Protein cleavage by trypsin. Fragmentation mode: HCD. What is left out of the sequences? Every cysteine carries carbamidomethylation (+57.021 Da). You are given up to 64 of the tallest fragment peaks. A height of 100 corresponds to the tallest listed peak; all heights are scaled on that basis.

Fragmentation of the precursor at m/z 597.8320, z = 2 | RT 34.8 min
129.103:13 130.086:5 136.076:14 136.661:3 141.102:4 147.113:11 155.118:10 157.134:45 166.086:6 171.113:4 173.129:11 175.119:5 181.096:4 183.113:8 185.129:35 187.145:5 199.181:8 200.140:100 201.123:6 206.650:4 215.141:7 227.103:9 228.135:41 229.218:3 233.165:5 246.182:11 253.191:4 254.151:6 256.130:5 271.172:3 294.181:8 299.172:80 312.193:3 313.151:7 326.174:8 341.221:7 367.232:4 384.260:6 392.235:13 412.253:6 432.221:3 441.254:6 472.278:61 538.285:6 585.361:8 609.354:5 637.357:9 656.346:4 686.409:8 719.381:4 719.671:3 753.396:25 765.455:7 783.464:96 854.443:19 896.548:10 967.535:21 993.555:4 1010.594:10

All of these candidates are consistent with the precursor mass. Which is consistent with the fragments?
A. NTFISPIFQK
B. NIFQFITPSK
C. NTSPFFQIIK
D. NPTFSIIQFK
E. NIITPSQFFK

NIITPSQFFK, candidate E.

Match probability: 0.99
Matched peaks:
  129.103 y1-H2O
  130.086 y1-NH3
  147.113 y1
  200.140 a2
  228.135 b2
  294.181 y2
  312.193 internal-ITP
  313.151 internal-PSQ
  341.221 b3
  441.254 y3
  656.346 y5
  753.396 y6
  854.443 y7
  967.535 y8